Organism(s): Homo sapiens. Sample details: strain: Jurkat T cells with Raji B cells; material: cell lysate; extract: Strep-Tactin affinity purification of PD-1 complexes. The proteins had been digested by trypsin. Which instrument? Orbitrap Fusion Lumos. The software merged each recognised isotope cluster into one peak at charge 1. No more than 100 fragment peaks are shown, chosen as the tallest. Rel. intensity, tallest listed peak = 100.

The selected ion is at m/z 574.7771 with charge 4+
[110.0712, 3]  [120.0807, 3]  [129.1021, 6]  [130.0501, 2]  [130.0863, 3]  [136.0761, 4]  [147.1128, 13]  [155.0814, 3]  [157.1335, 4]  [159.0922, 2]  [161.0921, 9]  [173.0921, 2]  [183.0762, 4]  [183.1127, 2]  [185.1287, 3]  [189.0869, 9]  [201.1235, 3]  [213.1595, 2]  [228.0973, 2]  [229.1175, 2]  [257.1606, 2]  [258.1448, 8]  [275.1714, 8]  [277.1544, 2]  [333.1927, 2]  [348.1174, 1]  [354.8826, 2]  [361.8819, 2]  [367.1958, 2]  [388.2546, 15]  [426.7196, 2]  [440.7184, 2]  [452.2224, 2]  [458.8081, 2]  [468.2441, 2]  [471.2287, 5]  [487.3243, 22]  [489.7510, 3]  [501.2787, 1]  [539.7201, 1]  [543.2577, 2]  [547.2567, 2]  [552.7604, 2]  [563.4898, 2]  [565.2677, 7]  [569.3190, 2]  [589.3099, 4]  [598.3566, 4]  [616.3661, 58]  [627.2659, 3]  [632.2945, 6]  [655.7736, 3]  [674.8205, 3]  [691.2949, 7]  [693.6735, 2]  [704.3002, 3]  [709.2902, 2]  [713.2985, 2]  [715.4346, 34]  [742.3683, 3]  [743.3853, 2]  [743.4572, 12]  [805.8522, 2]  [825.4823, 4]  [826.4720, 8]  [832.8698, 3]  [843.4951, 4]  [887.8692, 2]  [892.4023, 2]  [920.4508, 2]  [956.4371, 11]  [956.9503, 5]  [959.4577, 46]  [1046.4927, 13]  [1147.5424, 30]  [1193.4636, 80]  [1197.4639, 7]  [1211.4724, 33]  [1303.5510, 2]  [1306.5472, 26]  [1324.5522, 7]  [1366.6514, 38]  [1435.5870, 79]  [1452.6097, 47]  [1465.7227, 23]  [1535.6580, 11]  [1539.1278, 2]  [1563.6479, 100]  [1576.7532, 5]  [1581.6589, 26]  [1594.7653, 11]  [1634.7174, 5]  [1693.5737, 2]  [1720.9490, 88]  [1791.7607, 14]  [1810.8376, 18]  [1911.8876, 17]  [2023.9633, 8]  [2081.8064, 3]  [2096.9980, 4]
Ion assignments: y1 = 147.1128, y2 = 275.1714, y3 = 388.2546, y4 = 487.3243, y5 = 616.3661, y6 = 715.4346, y7 = 843.4951, y12 = 1366.6514, y13 = 1465.7227, y14 = 1594.7653, y16 = 1810.8376, y17 = 1911.8876, b12 = 1211.4724, b13 = 1324.5522, b15 = 1581.6589, y1-H2O = 129.1021, y1-NH3 = 130.0863, y2-H2O = 257.1606, y2-NH3 = 258.1448, y5-H2O = 598.3566, y7-H2O = 825.4823, y7-NH3 = 826.4720, y12-H2O++ = 674.8205, y14-H2O = 1576.7532, b2-H2O = 183.0762, b4-H2O = 367.1958, b5-H2O = 468.2441, b12-H2O = 1193.4636, b13-H2O = 1306.5472, b14-H2O = 1435.5870, b15-H2O = 1563.6479, b17-H2O = 1791.7607, a2 = 173.0921, int. AL-CO = 157.1335, int. TS-CO = 161.0921, int. AL = 185.1287, int. TS = 189.0869, int. EV-CO = 201.1235, int. VL = 213.1595, int. EV = 229.1175
Possible sequences:
1. EAALTSEEVGADLEQVEVLQK, carrying a calcium ion in place of two protons (+37.947 Da) at an undetermined site | 90%
Species: Homo sapiens | Precursor neutral mass: 2295.079 Da